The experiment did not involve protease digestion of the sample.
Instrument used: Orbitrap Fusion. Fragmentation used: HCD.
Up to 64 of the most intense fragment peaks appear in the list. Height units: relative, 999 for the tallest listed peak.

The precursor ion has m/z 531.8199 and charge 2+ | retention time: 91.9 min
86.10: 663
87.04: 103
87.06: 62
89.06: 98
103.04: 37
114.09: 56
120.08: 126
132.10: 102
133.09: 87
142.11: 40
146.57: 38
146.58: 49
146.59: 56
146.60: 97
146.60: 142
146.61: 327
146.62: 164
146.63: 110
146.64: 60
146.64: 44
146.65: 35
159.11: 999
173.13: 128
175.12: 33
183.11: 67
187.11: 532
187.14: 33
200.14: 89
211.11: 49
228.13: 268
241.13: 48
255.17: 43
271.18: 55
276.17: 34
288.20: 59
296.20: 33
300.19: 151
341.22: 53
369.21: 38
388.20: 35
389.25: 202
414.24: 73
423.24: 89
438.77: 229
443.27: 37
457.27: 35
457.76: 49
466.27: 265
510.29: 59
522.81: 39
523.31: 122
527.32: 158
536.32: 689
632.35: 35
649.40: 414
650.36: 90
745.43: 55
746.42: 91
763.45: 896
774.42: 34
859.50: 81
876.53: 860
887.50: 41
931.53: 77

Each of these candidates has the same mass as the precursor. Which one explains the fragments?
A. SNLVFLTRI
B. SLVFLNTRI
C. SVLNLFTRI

Choice C, SVLNLFTRI. Count the b and y ions that match: 7 for A, 7 for B and 14 for C.

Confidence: very high
Marked peaks:
imm. L/I 86.10
imm. N 87.06
y1-H2O 114.09
imm. F 120.08
y1 132.10
a2 159.11
b2 187.11
int(LN-CO) 200.14
int(LN) 228.13
y2-NH3 271.18
y2 288.20
b3 300.19
int(LNL) 341.22
y3 389.25
b4 414.24
y7^2 438.77
b8-H2O^2 457.27
b8-NH3^2 457.76
b8^2 466.27
b5-NH3 510.29
precursor-H2O^2 522.81
precursor-NH3^2 523.31
b5 527.32
y4 536.32
y5 649.40
y6-H2O 745.43
y6-NH3 746.42
y6 763.45
y7-NH3 859.50
y7 876.53
b8 931.53